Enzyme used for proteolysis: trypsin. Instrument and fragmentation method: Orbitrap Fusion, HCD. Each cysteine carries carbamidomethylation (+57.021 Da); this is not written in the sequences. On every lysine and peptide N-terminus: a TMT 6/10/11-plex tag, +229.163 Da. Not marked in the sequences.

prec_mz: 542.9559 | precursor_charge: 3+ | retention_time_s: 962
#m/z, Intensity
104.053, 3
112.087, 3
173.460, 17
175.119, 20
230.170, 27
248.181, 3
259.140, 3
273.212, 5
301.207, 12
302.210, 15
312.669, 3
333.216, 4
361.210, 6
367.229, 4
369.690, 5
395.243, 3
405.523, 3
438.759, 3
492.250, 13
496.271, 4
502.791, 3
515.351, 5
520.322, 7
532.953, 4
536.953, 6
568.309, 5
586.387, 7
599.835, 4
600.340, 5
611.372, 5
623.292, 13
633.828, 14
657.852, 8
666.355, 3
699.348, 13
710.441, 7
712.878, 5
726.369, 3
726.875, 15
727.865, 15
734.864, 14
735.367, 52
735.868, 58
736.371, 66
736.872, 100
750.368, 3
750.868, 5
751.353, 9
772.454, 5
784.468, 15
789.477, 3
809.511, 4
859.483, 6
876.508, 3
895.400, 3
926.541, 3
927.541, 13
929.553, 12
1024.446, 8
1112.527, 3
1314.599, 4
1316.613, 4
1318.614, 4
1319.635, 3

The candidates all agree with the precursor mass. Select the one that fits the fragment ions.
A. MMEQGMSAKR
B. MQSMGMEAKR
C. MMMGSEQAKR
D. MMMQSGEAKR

D, i.e. MMMQSGEAKR. Count of matched b and y ions: 8 for A, 7 for B, 10 for C and 16 for D.

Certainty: 0.99
What each peak is: Imm-M = 104.053 | Imm-R-NH3 = 112.087 | y1 = 175.119 | whole tag = 230.170 | y3 2+ = 302.210 | a1 = 333.216 | b1 = 361.210 | y5 2+ = 395.243 | y6 2+ = 438.759 | b2 = 492.250 | y7 2+ = 502.791 | y2-NH3 = 515.351 | parent-H2O 3+ = 536.953 | y8 2+ = 568.309 | y3-NH3 = 586.387 | b3 = 623.292 | y9 2+ = 633.828 | b9 2+ = 726.875 | b4 = 751.353 | y5-NH3 = 772.454 | y5 = 789.477 | y6-NH3 = 859.483 | y6 = 876.508 | b6 = 895.400 | b7 = 1024.446